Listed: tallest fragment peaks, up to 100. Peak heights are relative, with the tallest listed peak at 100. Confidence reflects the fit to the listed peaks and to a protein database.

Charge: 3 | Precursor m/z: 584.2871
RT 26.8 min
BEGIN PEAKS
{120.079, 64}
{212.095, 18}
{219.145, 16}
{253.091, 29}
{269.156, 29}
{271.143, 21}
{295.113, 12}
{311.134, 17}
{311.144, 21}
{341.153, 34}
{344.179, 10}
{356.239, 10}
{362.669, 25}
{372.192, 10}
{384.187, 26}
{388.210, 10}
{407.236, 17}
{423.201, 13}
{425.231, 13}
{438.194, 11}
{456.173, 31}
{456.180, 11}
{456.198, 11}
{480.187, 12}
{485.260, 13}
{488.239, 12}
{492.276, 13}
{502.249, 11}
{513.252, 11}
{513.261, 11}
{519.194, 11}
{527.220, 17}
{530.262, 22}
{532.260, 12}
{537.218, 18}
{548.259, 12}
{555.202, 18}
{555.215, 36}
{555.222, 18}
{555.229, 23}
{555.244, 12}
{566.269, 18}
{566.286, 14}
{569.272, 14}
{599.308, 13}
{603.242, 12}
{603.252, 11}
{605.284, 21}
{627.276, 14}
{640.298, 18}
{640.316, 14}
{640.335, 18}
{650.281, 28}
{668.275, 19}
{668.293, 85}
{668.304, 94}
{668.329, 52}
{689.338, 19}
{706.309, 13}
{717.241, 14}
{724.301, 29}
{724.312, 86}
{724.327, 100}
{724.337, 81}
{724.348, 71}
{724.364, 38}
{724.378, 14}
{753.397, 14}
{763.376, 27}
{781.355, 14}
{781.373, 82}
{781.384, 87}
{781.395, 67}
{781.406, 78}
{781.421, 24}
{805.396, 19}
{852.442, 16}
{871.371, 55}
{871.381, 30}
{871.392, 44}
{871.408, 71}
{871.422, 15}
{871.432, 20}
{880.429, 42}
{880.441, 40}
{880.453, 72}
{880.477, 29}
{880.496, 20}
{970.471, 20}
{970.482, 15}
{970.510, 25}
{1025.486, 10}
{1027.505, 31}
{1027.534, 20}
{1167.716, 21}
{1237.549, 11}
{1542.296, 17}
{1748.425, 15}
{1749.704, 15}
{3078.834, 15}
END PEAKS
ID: DHGSTGILVFPNEDLH (near certain)
Formula: C77H115N21O26
Theoretical neutral mass: 1749.8322 Da
Bond coverage: 9 of 15
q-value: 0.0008
From protein: Legumain (LGMN, Q99538)
Position in protein: 147-162
Protein's organism: Homo sapiens
Precursor neutral mass: 1749.839 Da
Residues the ladder does not order: D1-H2, G3-G6, N12-E13, L15-H16
Peak labels: 120.079 -> Imm-F, 253.091 -> b2, 269.156 -> y2, 362.669 -> y6^2, 384.187 -> y3, 456.173 -> int. PNED, 480.187 -> b5-18, 527.220 -> a6, 537.218 -> b6-18, 555.215 -> b6, 627.276 -> y5, 640.298 -> a7, 650.281 -> b7-18, 668.304 -> b7, 706.309 -> y6-18, 724.327 -> y6, 753.397 -> a8, 763.376 -> b8-18, 781.384 -> b8, 871.392 -> y7, 880.453 -> b9, 970.471 -> y8, 1027.534 -> b10

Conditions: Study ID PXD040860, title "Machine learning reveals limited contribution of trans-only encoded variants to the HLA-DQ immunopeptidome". This sample is of Homo sapiens origin. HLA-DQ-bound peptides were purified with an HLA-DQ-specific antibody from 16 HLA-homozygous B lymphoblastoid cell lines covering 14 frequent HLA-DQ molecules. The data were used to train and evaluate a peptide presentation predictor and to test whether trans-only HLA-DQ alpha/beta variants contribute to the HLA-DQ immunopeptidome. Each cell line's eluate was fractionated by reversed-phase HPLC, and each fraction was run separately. The sample: run type: fraction series; strain: IHW09075; material: HLA-homozygous B lymphoblastoid cells; medium: RPMI with 15% fetal bovine serum and sodium pyruvate; extract: HLA-DQ-bound peptides (SPVL3 antibody affinity eluate); fraction: RP-HPLC fraction 22. No enzymatic digestion preceded the measurement of these peptides. Which instrument? TripleTOF 5600.